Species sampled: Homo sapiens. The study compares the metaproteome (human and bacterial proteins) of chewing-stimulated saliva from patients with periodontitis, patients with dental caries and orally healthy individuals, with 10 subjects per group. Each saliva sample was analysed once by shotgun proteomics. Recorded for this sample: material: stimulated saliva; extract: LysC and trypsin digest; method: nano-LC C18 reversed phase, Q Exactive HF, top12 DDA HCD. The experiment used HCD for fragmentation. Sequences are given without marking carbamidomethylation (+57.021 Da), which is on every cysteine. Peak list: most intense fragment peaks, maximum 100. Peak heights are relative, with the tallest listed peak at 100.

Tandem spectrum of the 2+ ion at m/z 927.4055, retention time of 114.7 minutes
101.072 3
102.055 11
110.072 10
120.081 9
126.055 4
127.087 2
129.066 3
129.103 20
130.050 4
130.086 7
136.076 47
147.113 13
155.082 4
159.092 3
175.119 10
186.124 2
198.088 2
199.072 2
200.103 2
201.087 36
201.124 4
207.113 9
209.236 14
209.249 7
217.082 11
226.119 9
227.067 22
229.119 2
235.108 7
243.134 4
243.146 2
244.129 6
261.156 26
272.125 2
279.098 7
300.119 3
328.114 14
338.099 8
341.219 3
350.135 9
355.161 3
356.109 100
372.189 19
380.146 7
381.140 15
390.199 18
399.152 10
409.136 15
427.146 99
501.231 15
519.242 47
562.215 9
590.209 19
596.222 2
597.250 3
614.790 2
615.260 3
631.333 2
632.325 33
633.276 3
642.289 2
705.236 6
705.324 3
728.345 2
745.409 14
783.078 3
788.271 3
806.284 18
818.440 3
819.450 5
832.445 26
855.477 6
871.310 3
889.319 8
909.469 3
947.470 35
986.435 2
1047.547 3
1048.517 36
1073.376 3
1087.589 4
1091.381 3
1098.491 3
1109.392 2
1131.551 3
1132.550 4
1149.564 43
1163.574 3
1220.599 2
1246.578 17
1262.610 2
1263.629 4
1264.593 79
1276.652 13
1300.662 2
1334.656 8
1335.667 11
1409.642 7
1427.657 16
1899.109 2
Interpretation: (-17.03)-QDEAYDTTDSLLEENK
Conf.: 99%
Calculated mass: 1852.7850 Da
Precursor mass error: +6.1 ppm
Share of listed intensity explained: 82%
Backbone bonds with an ion: 14 of 15
Source protein: Filaggrin (FLG, P20930)
Residues: 240-255
Organism: Homo sapiens
Order taken from the database: Q1-D2
Annotation: 101.07 = imm(Q) | 102.06 = imm(E) | 129.10 = y1-18 | 130.09 = y1-17 | 136.08 = imm(Y) | 147.11 = y1 | 199.07 = a2 | 201.09 = internal EA | 201.12 = internal SL | 207.11 = internal AY-28 | 217.08 = internal DT | 227.07 = b2 | 235.11 = internal AY | 243.13 = internal LE | 243.15 = y2-18 | 244.13 = y2-17 | 261.16 = y2 | 279.10 = internal YD | 328.11 = a3 | 338.10 = b3-18 | 350.14 = internal AYD | 356.11 = b3 | 372.19 = y3-18 | 380.15 = internal YDT | 390.20 = y3 | 399.15 = a4 | 409.14 = b4-18 | 427.15 = b4 | 501.23 = y4-18 | 519.24 = y4 | 562.22 = a5 | 590.21 = b5 | 632.33 = y5 | 705.24 = b6 | 705.32 = y12-18^2 | 745.41 = y6 | 788.27 = b7-18 | 806.28 = b7 | 832.45 = y7 | 889.32 = b8-18 | 947.47 = y8 | 1048.52 = y9 | 1091.38 = b10-18 | 1109.39 = b10 | 1131.55 = y10-18 | 1132.55 = y10-18 M+1 | 1149.56 = y10 | 1246.58 = y11-18 | 1264.59 = y11 | 1409.64 = y12-18 | 1427.66 = y12